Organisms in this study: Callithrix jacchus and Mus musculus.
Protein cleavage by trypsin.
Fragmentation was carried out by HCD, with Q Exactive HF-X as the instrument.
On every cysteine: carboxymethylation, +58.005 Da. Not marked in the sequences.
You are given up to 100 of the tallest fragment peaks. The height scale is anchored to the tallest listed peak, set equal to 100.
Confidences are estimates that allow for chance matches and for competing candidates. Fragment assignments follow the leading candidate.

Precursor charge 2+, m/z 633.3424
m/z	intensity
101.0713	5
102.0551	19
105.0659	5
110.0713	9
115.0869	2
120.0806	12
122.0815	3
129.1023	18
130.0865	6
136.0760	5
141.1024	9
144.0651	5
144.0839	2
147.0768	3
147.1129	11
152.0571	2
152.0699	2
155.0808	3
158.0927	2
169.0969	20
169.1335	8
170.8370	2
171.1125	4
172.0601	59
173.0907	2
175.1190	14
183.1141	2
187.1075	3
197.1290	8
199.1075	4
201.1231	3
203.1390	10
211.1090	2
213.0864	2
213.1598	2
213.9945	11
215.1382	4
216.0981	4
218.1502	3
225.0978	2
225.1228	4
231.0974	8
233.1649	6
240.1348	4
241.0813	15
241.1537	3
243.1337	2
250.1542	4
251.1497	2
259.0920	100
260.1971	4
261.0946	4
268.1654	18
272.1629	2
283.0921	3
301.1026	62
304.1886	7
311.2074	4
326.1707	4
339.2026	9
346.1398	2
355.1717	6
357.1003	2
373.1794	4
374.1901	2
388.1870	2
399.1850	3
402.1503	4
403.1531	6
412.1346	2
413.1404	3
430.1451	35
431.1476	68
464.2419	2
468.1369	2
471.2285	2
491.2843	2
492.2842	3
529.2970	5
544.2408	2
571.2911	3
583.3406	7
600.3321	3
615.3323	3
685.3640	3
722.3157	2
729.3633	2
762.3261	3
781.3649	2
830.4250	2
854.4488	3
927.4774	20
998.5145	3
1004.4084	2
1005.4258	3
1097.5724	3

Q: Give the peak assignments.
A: E immonium 102.0551 | y1-H2O 129.1023 | y1-NH3 130.0865 | a2 141.1024 | y1 147.1129 | b2 169.0969 | y2-NH3 201.1231 | y2 218.1502 | b3-H2O 250.1542 | b3 268.1654 | a4 311.2074 | b4 339.2026 | y9 2+ 464.2419 | y5 529.2970 | y6 600.3321 | y8 830.4250 | y9 927.4774 | y10 998.5145

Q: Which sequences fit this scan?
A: APVAPTEAPDVAK (99%)

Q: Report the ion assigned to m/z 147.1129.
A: The ion y1 gives the peak at m/z 147.1129; it corresponds to the last residue (K), charge 1+.

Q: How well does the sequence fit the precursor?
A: Error in ppm: +3.1 (calculated m/z 633.3404).

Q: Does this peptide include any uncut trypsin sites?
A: None were missed.